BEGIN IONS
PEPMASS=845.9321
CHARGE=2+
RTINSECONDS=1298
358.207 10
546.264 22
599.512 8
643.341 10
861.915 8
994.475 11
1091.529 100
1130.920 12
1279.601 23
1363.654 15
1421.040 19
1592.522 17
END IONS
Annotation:
y(8): 994.475
y(9) +P: 1091.529
y(9)^2+: 546.264
y(11) +ST: 1279.601
Putative peptide: VLAQSTPPSLAC(+57.02)YQR [about even]

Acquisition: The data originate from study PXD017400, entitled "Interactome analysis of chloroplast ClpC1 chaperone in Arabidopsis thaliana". Origin (species): Arabidopsis thaliana. Sample conditions: material: rosette leaf, StrepTactin affinity eluate. The proteins underwent trypsin digestion. MS/MS acquired on Q Exactive.